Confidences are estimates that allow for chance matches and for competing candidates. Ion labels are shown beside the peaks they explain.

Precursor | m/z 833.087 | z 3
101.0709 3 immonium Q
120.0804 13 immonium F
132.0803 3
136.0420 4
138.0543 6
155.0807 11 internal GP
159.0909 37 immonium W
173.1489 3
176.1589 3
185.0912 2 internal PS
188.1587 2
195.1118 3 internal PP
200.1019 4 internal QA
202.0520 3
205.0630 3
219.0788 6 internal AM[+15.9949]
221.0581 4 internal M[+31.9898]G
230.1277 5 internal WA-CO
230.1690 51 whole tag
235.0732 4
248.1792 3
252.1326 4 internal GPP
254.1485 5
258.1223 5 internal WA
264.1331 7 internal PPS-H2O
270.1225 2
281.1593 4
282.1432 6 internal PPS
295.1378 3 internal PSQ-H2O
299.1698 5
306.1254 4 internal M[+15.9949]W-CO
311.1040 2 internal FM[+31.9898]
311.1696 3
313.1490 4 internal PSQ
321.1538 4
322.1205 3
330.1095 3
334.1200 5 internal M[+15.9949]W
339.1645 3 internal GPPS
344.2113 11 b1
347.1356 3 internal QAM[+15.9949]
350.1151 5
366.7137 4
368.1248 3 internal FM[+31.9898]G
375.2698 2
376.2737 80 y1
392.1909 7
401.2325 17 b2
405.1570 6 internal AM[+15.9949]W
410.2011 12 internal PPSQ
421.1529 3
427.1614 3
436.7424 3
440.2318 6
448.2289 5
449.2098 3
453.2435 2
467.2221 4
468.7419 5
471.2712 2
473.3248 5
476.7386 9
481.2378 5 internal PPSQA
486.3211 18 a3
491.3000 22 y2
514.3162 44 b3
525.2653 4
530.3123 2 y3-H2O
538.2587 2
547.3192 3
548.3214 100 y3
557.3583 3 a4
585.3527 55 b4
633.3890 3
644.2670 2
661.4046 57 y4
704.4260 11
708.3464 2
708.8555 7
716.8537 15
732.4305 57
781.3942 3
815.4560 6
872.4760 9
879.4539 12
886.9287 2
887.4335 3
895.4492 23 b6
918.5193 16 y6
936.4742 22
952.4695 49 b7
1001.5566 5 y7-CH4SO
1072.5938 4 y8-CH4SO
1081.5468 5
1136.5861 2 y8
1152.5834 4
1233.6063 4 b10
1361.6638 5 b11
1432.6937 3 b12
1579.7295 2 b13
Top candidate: [+229.1629]-NGIAFM[+31.9898]GPPSQAM[+15.9949]WALGDK[+229.1629]
Confidence: highly likely
Modified residues: a TMT 6/10/11-plex tag on the N-terminus, dioxidation on M6, oxidation on M13 and a TMT 6/10/11-plex tag on K19
Chemical formula: C105[13C]8H175N25[15N]2O32S2
Matched intensity: 71%
Bonds covered: 14 of 18
Source protein: Acetyl-CoA carboxylase 1 (Acaca, Q5SWU9)
Protein positions: 224-242
Species: Mus musculus
Neutral mass: 2496.239 Da

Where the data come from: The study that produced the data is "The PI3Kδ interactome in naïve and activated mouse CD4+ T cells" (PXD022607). Taxon: Mus musculus. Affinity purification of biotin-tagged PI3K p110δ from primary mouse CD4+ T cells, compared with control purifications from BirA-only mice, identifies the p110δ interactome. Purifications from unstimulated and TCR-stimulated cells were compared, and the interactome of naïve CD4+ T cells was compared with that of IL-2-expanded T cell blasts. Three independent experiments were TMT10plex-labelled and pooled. Sample details: material: CD4+ T cell blasts; extract: streptavidin affinity purification; mixed: p110δ-AviTag vs control pull-down, unstimulated vs TCR-stimulated. Proteolysis: trypsin. The instrument in this experiment was Q Exactive Plus; ions were fragmented by HCD.